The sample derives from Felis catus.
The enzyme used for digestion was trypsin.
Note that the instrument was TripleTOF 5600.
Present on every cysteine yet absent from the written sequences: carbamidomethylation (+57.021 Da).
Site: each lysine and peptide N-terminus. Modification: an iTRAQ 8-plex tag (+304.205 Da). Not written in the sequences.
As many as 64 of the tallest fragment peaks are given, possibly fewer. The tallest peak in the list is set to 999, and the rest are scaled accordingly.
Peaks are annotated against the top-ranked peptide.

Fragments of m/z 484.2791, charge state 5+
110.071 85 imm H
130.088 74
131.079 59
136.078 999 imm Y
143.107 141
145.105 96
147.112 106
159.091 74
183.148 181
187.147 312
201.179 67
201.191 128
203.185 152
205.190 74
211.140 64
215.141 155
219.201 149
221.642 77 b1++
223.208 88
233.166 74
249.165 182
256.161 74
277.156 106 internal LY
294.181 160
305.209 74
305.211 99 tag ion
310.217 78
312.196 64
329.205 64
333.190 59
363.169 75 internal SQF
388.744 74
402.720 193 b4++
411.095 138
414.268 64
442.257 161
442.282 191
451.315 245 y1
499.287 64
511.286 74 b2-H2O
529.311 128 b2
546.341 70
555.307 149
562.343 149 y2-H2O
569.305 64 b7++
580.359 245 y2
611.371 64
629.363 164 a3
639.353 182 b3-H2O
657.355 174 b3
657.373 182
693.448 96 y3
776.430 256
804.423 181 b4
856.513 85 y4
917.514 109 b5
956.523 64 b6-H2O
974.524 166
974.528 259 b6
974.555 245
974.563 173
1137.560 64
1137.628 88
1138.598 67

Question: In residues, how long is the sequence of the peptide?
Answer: Residues: 15.

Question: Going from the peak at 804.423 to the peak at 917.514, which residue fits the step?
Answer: Measured gap 113.091 versus residue mass 113.084: a match to leucine or isoleucine (L/I).

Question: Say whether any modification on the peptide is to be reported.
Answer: No modification to report.

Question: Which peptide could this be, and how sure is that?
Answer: HSQFIGYPITLYLEK
Estimated probability: 99%
Next best: nothing close

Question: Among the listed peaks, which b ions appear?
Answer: b1, b2, b3, b4, b5, b6 and b7.

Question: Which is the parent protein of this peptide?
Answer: Histidine kinase/HSP90-like ATPase domain-containing protein (HSP90AB1, A0ABI7XV76), residues 205 to 219.